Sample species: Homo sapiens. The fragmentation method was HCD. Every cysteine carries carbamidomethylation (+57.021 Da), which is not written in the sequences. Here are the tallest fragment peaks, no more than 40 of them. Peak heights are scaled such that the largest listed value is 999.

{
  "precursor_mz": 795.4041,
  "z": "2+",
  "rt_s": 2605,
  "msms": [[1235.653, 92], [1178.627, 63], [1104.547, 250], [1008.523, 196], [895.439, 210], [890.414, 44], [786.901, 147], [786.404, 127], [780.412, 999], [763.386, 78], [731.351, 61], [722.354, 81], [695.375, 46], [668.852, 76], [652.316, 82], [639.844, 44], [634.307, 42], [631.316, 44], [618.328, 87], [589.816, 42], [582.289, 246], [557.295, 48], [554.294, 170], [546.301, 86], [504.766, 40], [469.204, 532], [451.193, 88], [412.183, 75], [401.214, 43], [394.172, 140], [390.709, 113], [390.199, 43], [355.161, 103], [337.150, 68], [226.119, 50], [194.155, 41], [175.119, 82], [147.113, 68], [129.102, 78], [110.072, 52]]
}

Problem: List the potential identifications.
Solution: [Gln->pyro-Glu]-QAATGGIIDPHRNEK
Certainty: very strong, 99%
Alternative assignments: n/a

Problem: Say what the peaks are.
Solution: 110.072 is imm. H; 129.102 is y1-H2O; 147.113 is y1; 226.119 is a3; 337.150 is b4-H2O; 355.161 is b4; 390.199 is y3; 394.172 is b5-H2O; 412.183 is b5; 451.193 is b6-H2O; 469.204 is b6; 504.766 is y8++; 546.301 is y4; 554.294 is a7; 582.289 is b7; 589.816 is y10++; 618.328 is y11++; 634.307 is int PHRNE; 668.852 is y12++; 695.375 is b8; 722.354 is b14++; 763.386 is y6-NH3; 780.412 is y6; 786.404 is parent-H2O++; 786.901 is parent-H2O++ isotope; 895.439 is y7; 1008.523 is y8; 1178.627 is y10; 1235.653 is y11

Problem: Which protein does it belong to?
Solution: Desmoplakin (DSP, P15924), residues 2052 to 2066.

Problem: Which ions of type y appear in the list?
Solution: y1, y3, y4, y6, y7, y8, y10, y11 and y12.

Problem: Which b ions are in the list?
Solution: b4, b5, b6, b7, b8 and b14.